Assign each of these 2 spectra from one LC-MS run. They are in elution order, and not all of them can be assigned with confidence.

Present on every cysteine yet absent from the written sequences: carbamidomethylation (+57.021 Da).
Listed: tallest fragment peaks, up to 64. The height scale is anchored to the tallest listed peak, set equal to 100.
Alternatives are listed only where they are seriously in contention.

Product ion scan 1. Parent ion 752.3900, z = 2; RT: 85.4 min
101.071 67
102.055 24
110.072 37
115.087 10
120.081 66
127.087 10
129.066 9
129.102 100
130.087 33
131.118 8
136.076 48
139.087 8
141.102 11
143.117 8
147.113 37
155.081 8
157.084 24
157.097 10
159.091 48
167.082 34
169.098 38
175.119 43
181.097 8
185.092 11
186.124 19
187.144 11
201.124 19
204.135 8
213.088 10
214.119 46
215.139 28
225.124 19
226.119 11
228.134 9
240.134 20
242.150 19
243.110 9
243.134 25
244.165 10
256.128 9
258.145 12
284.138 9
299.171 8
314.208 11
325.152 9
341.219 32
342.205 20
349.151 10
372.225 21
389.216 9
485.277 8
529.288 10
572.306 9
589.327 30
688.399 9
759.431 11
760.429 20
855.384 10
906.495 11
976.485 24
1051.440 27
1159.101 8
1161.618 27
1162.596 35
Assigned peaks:
129.102,y1-H2O
120.081,imm F
214.119,b2
147.113,y1
130.087,y1-NH3
589.327,y6
1161.618,y12
201.124,y2-NH3
186.124,a2
258.145,y3-NH3
759.431,y8
906.495,y9
256.128,internal-PAS
243.110,internal-NGA
688.399,y7
572.306,y6-NH3
325.152,b3-H2O
389.216,y4
485.277,y5-NH3
Best match: VNQ[+0.9840]PASFAVSLNGAK (prob. 70%); VN[+0.9840]QPASFAVSLNGAK (prob. 10%); VNQPASFAVSLNGAK as its M+1 isotope (prob. 5%)
Species: Homo sapiens

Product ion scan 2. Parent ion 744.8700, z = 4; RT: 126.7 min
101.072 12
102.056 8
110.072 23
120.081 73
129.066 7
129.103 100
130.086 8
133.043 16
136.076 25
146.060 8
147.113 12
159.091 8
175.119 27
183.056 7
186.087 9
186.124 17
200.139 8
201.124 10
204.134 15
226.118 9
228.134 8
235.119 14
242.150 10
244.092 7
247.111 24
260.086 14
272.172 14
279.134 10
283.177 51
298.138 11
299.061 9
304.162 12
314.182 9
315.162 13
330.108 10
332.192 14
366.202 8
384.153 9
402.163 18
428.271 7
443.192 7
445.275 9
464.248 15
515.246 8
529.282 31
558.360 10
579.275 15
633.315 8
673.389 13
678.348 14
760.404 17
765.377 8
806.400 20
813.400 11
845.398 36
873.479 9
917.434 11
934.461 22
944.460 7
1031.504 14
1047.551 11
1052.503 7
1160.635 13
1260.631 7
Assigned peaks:
129.103,y1-H2O
120.081,imm F
110.072,imm H
760.404,b6
186.124,b3-H2O++
133.043,imm C(cam)
204.134,y2
332.192,y3
315.162,y3-NH3
673.389,y6
101.072,imm Q
147.113,y1
558.360,y5
873.479,b7
445.275,y4
314.182,y3-H2O
102.056,imm E
130.086,y1-NH3
765.377,y13++
1052.503,y18++
Best match: KFIQENIFGICPHMTEDN[+0.9840]KDLIQGK (prob. 50%); KFIQENIFGICPHMTEDNKDLIQGK as its M+1 isotope (prob. 35%); other (prob. 15%)
A deamidated peptide is hard to tell from a heavier isotope of the unmodified one.

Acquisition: Organism: Homo sapiens. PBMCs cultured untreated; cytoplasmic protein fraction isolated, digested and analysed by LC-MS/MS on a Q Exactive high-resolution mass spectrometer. Proteins were cut into peptides with trypsin. The fragments were produced by HCD.